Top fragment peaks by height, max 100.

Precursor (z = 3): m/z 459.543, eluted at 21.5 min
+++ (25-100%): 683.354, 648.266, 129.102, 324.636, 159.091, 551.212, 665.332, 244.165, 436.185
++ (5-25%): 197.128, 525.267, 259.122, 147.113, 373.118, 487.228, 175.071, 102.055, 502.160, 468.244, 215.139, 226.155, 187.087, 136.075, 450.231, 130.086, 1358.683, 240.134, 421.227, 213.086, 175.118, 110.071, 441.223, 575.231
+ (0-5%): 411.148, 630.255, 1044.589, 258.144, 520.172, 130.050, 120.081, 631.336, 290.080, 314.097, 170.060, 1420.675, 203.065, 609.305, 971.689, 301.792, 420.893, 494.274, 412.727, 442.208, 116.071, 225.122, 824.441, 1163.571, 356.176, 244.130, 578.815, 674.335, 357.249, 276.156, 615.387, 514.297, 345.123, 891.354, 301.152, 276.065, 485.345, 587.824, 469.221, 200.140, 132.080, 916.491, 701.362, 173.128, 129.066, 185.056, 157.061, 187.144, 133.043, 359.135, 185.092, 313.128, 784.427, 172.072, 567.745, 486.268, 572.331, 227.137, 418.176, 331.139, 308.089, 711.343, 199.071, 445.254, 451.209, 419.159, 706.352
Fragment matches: 648.266 is y5; 129.102 is y1-H2O; 324.636 is y5++; 159.091 is imm(W); 551.212 is y4; 436.185 is y3; 525.267 is b5-H2O; 147.113 is y1; 373.118 is int PDC(+57.02); 487.228 is int KDGW; 102.055 is a1; 502.160 is int PDC(+57.02)E; 468.244 is b4-H2O; 215.139 is a2; 130.086 is y1-NH3; 630.255 is y5-H2O; 258.144 is y2-H2O; 225.122 is b2-H2O; 356.176 is b6-H2O++; 276.156 is y2; 891.354 is y7; 301.152 is int KDG; 469.221 is b4-NH3; 133.043 is imm(C(cam)); 359.135 is int DGW; 567.745 is y9++; 418.176 is y3-H2O; 711.343 is b6-H2O; 419.159 is y3-NH3
Possible peptides:
#1 ELKDGWPDC(+57.02)EK (confidence 99%)
Mods: carbamidomethylation on C9
Elemental formula: C59H89N15O21S
Monoisotopic mass: 1375.6078 Da
Explained intensity: 51%
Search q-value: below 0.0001
Observed mass: 1375.607 Da

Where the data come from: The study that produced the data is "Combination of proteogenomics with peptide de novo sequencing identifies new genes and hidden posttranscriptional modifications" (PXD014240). The specimen is from Sordaria macrospora. Recorded for this sample: strain: R19027 (wild type); genotype: wild type; genome: PRJNA391581; material: mycelium; time: 7 days; medium: BMM liquid medium; method: trypsin digestion, pH 8. The digestion used trypsin.